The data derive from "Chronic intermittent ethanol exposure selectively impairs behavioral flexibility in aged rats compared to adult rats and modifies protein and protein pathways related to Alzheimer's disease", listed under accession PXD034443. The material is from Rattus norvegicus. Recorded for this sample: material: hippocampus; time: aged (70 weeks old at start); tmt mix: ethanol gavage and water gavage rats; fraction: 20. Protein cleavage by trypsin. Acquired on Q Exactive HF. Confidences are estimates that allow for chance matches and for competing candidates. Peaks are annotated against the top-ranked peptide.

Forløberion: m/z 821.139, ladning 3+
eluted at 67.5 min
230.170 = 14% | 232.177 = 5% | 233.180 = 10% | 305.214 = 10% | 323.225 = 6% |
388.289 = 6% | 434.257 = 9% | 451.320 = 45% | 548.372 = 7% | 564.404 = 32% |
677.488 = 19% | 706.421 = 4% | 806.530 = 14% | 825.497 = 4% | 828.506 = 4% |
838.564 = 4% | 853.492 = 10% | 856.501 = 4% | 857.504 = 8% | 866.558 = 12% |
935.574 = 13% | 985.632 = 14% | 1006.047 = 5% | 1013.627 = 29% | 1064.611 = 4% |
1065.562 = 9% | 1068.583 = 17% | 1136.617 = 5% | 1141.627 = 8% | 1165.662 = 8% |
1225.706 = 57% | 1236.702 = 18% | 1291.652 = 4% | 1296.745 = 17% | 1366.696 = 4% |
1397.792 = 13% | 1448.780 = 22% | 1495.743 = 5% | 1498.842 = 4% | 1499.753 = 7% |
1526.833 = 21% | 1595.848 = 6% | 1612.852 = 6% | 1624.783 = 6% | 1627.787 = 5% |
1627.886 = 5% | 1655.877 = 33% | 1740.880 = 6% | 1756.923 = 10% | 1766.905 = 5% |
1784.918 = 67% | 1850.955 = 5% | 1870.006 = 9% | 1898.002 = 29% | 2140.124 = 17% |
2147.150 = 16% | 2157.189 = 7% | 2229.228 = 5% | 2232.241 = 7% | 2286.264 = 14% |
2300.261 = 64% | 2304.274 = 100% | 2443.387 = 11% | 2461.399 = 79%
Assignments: 305.214 (whole tag), 434.257 (b_1), 451.320 (y_1), 564.404 (y_2), 677.488 (y_3), 806.530 (y_4), 838.564 (a_2), 866.558 (b_2), 935.574 (y_5), 985.632 (a_3), 1006.047 (b_12(2+)), 1013.627 (b_3), 1064.611 (y_6), 1165.662 (y_7), 1225.706 (b_5), 1236.702 (y_8), 1296.745 (b_6), 1397.792 (b_7), 1448.780 (y_10), 1498.842 (a_8), 1526.833 (b_8), 1595.848 (y_11), 1627.886 (a_9), 1655.877 (b_9), 1756.923 (a_10), 1766.905 (b_10-18), 1784.918 (b_10), 1870.006 (a_11), 1898.002 (b_11), 2461.399 (parent)
Possible sequences:
#1 [+304.2071]-EK[+304.2071]FPDATEEELLK[+304.2071] 0.99
PTMs: a TMTpro tag on the N-terminus, a TMTpro tag on K2 and a TMTpro tag on K13; Backbone bonds with an ion: 11 of 12; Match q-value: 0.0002; Species: Rattus norvegicus; Stretches of unproven order: P4-D5